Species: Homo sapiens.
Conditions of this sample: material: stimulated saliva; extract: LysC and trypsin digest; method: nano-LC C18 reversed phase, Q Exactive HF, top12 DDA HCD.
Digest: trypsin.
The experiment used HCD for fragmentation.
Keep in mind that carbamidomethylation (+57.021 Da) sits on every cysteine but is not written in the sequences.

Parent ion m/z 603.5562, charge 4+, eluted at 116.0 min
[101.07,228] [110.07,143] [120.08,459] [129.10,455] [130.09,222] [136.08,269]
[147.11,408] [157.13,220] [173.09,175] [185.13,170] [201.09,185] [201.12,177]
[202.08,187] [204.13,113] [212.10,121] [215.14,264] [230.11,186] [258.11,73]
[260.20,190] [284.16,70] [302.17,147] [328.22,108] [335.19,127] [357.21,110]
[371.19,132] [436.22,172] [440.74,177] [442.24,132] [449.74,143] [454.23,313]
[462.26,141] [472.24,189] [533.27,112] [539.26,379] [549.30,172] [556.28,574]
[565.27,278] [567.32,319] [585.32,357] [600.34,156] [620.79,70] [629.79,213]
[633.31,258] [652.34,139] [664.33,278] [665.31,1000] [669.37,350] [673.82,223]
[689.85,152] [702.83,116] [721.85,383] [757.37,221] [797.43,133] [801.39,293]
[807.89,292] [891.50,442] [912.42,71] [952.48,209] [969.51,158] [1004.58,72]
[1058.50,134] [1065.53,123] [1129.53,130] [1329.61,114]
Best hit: KQNANLQTAIAEAEQHGEM[Oxidation]ALK
Confidence: very strong
Molecular formula: C100H167N31O36S
Calculated mass: 2410.1911 Da
Mass error: +1.9 ppm
Cleavages seen: 14 of 21
From protein: Keratin, type II cytoskeletal 3 (KRT3, P12035)
Organism: Homo sapiens
Precursor neutral mass: 2410.196 Da
Residues the ladder does not order: K1-A4, E14-Q15, G17-A20
Fragment assignments: imm Q (101.07); imm H (110.07); b2-H2O++ (120.08); y1-H2O (129.10); y1-NH3 (130.09); y1 (147.11); int AI-CO (157.13); int TA (173.09); int AI (185.13); int AE (201.09); int QT-H2O (212.10); int QT (230.11); int EQ (258.11); y2 (260.20); b6++ (335.19); int TAIA (357.21); b8-H2O++ (440.74); b4 (442.24); b8++ (449.74); y10-CH4SO++ (533.27); b5-NH3 (539.26); b5 (556.28); y10++ (565.27); y6-CH4SO (600.34); y11-H2O++ (620.79); y11++ (629.79); y12-CH4SO++ (633.31); b6-NH3 (652.34); y6 (664.33); y12++ (665.31); b6 (669.37); y13-CH4SO++ (689.85); y13++ (721.85); y14++ (757.37); b7 (797.43); y7 (801.39); y15++ (807.89); y8-NH3 (912.42); b9-NH3 (952.48); b9 (969.51); y9 (1058.50); y10-CH4SO (1065.53); y10 (1129.53); y12 (1329.61)